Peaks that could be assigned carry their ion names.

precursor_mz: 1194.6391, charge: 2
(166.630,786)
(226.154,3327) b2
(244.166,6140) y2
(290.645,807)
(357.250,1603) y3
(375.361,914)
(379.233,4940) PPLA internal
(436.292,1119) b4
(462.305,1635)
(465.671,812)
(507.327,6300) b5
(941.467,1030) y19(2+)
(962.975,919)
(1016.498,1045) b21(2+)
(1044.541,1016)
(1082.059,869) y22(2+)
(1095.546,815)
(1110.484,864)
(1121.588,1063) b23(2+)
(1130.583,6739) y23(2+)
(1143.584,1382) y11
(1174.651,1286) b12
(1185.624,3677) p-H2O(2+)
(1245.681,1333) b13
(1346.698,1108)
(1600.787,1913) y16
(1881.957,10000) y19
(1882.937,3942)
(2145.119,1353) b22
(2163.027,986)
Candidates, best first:
1. KPPLAPALGEAEATGPVETSDLPK	strong
Molecular formula: C106H174N26O36; Calculated monoisotopic mass: 2387.2584 Da; Precursor mass error: +2.2 ppm; Explained intensity: 79%; Bonds covered: 10 of 23; From protein: Cyclin-K (Ccnk, O88874); Neutral mass: 2387.264 Da

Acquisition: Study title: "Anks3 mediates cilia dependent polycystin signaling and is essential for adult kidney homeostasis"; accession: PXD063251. This sample is of Mus musculus origin. Anti-Anks3 immunoprecipitation with Protein G magnetic beads; SDS-PAGE, 75 kDa band excised, in-gel reduction, alkylation and trypsin digestion; nanoACQUITY C18 nanoLC, Orbitrap HCD MS/MS, label-free quantitation, triplicate injections. Proteolysis: trypsin. The spectra were recorded on Q Exactive Plus.